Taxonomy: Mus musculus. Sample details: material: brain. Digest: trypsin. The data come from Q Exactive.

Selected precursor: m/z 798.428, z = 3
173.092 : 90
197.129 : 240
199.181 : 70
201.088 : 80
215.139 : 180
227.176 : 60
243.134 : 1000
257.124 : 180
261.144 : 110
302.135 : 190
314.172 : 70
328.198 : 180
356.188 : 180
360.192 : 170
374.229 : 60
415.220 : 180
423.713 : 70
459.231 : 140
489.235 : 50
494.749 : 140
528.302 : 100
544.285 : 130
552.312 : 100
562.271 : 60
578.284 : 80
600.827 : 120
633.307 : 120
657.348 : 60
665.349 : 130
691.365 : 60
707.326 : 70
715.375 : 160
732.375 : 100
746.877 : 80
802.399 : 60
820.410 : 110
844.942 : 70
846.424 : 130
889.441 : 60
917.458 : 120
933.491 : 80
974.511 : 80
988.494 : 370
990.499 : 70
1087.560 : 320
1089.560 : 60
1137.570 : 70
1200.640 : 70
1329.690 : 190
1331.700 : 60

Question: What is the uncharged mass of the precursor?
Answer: Neutral mass: 2392.262 Da; formula: (m/z − 1.00728) × 3.

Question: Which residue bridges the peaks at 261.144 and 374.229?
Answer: Delta = 113.085; match: leucine or isoleucine (L/I) (residue mass 113.084).

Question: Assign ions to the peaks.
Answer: 173.09 internal TA, 197.13 internal PV, 199.18 internal IL-CO, 201.09 internal AE, 215.14 internal LT, 227.18 internal IL, 243.13 y2-H2O+, 257.12 internal GAGA, 261.14 y2+, 302.14 internal TAE, 314.17 internal AEI, 328.20 a5+, 356.19 b5+, 360.19 internal PVY, 374.23 y3+, 415.22 internal LTAE, 552.31 b7+, 562.27 internal PVYMA, 633.31 internal PVYMAA, 715.38 b8+, 846.42 b9+, 917.46 b10+, 988.49 b11+, 1087.56 b12+, 1200.64 b13+, 1329.69 b14+

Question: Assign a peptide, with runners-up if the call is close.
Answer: VGAGAPVYMAAVLEYLTAEILEL [high]